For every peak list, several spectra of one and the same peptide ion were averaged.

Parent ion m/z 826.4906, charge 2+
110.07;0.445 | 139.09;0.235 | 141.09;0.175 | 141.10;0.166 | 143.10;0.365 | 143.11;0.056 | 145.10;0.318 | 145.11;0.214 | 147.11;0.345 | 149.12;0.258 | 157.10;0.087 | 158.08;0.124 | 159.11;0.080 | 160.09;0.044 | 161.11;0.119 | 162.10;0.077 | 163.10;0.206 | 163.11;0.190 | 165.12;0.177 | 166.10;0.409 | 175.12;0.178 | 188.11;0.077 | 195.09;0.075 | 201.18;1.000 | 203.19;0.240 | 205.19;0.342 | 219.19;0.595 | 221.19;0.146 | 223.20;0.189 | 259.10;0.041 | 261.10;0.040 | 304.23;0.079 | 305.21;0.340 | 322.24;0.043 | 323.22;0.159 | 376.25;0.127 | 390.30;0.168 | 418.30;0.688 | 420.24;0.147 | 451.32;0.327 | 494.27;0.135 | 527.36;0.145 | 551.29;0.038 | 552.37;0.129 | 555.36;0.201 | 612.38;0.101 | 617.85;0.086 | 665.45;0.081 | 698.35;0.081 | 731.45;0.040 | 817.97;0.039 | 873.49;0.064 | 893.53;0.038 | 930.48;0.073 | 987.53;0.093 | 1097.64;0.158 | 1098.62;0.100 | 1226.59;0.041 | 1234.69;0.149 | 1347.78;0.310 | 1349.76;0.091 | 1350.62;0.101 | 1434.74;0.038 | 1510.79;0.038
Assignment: (itraq8)-LHGFNNLTK(itraq8)
Reliability: 99%
PTMs: an iTRAQ 8-plex tag on the N-terminus and an iTRAQ 8-plex tag on K9
Elemental formula: C61[13C]14H122N20[15N]2O19
Protein: S-adenosylmethionine decarboxylase proenzyme (speD, P0A7F6)
Location: 6-14
Organism: Escherichia coli
Ion assignments: 418.30 b1 | 110.07 imm H | 305.21 cleaved tag | 451.32 y1 | 555.36 b2 | 390.30 a1 | 1097.64 y7 | 1234.69 y8 | 527.36 a2 | 494.27 b6(2+) | 552.37 y2 | 612.38 b3 | 1098.62 y7 M+1 | 987.53 b6 | 617.85 y8(2+) | 665.45 y3 | 873.49 b5 | 817.97 prec-NH3(2+) | 893.53 y5

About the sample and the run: Species sampled: Escherichia coli. Tandem mass spectra were obtained by HCD.